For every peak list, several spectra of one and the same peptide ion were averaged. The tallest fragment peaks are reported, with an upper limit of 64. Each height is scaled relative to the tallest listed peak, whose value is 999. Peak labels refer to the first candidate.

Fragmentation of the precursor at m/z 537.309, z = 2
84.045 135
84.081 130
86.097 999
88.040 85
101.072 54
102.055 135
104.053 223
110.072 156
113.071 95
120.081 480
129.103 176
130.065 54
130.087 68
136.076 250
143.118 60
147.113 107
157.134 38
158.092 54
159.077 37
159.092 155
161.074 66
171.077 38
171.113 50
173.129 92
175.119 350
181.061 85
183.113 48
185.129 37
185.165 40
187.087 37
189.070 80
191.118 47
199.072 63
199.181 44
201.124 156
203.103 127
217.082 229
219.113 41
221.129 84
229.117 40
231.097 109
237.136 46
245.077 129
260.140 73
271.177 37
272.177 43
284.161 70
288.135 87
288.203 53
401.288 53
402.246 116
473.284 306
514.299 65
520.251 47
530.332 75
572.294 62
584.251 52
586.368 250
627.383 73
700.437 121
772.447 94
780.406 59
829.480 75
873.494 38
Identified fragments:
175.119: y1
402.246: y4
473.284: y5
586.368: y6
772.447: y7
873.494: y8
201.124: b2
158.092: y1-NH3
183.113: b2-H2O
284.161: b3-H2O
173.129: a2
86.097: Imm-L/I
159.092: Imm-W
First choice: LSTWIAGAVR
Reliability: confident, 99%
Modified residues: none
Elemental formula: C49H80N14O13
Calculated mass: 1072.6029 Da
Cleavages seen: 6 of 9
Order not shown by the fragments: L1-S2, G7-V9

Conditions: The sample was taken from Escherichia coli. The technique used to fragment the peptides was HCD.